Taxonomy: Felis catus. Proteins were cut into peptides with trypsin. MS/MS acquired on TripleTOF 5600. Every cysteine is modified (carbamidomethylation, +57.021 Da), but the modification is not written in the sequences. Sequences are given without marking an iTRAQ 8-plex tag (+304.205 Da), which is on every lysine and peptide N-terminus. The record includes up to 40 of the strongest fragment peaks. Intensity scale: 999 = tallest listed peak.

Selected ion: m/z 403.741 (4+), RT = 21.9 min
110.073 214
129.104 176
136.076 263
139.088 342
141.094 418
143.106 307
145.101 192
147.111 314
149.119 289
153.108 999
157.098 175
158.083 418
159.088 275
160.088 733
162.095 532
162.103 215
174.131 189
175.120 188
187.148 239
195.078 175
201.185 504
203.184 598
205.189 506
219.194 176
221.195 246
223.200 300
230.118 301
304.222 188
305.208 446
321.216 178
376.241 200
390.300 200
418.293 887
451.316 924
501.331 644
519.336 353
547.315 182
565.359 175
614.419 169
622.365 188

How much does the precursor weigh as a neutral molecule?
(m/z − 1.00728) × 4 = 1610.935 Da.

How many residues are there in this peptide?
Number of residues: 9.

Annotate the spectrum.
390.30,a1
418.29,b1
451.32,y1
501.33,b2-H2O
519.34,b2
547.32,y7²⁺
565.36,y2
614.42,b3-H2O

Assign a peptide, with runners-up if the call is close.
LTITQEGNK, probability 0.95

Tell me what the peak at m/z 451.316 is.
mz=451.316; ion=y1; description=the last residue (K), charge 1+

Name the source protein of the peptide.
Fatty acid-binding protein, intestinal (FABP2, A0ABI7XLR3), residues 39 to 47.

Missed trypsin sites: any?
The peptide contains none.

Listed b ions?
b1 and b2.